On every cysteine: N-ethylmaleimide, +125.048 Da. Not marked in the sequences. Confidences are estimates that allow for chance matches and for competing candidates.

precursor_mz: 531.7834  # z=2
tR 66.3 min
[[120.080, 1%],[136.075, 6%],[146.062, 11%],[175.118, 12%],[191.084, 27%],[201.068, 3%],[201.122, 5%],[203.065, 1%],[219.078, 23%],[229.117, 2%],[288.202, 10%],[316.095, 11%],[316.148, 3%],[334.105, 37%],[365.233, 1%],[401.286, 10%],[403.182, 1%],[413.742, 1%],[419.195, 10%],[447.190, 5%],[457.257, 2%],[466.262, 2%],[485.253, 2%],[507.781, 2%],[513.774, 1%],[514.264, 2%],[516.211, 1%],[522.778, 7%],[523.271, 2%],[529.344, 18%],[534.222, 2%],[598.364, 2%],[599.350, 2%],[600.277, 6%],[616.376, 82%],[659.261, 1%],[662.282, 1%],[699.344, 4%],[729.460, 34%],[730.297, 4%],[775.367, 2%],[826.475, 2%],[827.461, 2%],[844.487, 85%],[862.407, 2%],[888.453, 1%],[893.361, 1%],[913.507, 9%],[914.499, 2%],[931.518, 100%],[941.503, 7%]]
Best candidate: MSDLSQLLR
Confidence: 0.99
Mods: none | Molecular formula: C44H79N13O15S | Backbone bonds with an ion: 8 of 8 | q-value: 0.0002 | Measured neutral mass: 1061.552 Da
Identified fragments:
y1+ 175.12
a2+ 191.08
b2-H2O+ 201.07
internal LS 201.12
internal SD 203.07
b2+ 219.08
internal DL 229.12
y2+ 288.20
b3-H2O+ 316.10
internal SDL 316.15
b3+ 334.11
y6++ 365.23
y3+ 401.29
internal SDLS 403.18
y7-H2O++ 413.74
a4+ 419.20
b4+ 447.19
y8-H2O++ 457.26
y8++ 466.26
b5-H2O+ 516.21
parent-H2O++ 522.78
parent-NH3++ 523.27
y4+ 529.34
b5+ 534.22
y5-H2O+ 598.36
y5-NH3+ 599.35
y5+ 616.38
b6+ 662.28
y6+ 729.46
b7+ 775.37
y7-H2O+ 826.48
y7-NH3+ 827.46
y7+ 844.49
b8+ 888.45
y8-H2O+ 913.51
y8-NH3+ 914.50
y8+ 931.52

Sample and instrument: Species listed for the study: Yarrowia lipolytica and Rhodotorula toruloides. Sample conditions: strain: IFO0880; material: cells; method: label-free data-dependent acquisition, Orbitrap Fusion Lumos. enzyme=trypsin. Fragmentation mode: HCD.